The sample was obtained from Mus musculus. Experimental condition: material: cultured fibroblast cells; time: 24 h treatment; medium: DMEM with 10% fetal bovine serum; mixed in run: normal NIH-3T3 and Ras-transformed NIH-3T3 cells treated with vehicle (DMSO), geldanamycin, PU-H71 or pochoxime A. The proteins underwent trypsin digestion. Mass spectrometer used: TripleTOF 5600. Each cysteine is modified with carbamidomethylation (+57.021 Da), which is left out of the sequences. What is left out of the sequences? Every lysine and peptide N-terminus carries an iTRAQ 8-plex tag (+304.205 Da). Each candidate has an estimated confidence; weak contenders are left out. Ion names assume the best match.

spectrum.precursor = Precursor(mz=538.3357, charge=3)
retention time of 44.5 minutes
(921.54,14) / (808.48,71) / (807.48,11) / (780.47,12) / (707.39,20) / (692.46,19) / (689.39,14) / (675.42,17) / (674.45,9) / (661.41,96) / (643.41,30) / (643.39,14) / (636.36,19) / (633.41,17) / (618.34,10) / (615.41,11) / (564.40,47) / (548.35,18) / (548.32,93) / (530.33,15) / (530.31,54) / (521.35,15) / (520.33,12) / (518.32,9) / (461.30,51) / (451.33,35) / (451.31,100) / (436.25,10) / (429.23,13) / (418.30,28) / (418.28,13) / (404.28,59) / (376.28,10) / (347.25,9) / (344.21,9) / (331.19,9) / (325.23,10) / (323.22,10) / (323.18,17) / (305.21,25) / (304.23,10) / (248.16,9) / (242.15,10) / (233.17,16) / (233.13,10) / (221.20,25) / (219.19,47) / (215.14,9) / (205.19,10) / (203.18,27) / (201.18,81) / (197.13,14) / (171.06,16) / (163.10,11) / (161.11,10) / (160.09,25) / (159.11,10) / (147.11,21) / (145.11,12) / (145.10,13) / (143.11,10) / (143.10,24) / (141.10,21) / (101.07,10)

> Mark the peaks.
y(1) +K 451.33, y(2) +L 564.40, y(3) +Q 692.46, b(1) +V 404.28, b(2) +G 461.30, b(3) +S 548.32, b(4) +I 661.41, b(5) +F 808.48, y(3)-H2O 674.45, y(3)-NH3 675.42, b(3)-H2O 530.33, b(4)-H2O 643.41, a(1) 376.28, a(3) 520.33, whole tag 305.21

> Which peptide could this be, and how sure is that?
#1 VGSIFLQLK | 90%

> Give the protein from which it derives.
COMM domain-containing protein 7 (Commd7, Q8BG94), residues 153 to 161.